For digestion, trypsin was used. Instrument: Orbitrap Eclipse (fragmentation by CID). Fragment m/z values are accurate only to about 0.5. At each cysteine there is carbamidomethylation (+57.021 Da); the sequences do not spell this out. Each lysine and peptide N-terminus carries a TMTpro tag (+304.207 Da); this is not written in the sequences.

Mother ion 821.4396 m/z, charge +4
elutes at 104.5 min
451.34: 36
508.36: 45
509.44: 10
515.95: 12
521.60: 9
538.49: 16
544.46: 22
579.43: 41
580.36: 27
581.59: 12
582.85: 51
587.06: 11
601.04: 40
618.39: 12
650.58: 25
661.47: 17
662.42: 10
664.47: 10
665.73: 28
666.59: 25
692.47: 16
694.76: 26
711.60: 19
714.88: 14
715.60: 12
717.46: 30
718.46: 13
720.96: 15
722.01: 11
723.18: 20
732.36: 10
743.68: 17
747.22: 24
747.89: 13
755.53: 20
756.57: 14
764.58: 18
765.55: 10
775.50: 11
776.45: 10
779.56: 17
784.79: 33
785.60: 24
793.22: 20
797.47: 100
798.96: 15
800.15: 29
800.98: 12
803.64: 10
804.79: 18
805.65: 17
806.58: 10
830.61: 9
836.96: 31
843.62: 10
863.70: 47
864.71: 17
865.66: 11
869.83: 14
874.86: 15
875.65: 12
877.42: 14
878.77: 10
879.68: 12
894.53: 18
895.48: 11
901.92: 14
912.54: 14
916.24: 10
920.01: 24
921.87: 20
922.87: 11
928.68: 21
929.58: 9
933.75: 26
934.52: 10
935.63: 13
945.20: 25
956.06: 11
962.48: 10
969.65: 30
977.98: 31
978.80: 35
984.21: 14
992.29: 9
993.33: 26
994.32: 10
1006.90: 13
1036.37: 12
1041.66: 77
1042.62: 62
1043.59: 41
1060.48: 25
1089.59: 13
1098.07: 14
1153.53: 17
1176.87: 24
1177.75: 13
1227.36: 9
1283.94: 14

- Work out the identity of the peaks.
  * 451.34 = y1
* 582.85 = b7++
* 661.47 = a3
* 664.47 = b8++
* 717.46 = y3
* 718.46 = y3 isotope
* 764.58 = b10++
* 830.61 = y4
* 863.70 = b12++
* 878.77 = y12++
* 920.01 = b13++
* 978.80 = y14++
* 1089.59 = y6
* 1227.36 = b18++
* 1283.94 = b19++

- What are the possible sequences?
  RMPCAEDYLSVVLNQLCVLHEK (prob. 99%)

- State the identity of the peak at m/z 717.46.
  The peak at m/z 717.46 belongs to y3, i.e. the last 3 residues (HEK), charge 1+.

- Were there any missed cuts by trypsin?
  1 in total, after R1.

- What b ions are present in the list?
  b7, b8, b10, b12, b13, b18 and b19.

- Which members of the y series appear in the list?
  y1, y3, y4, y6, y12 and y14.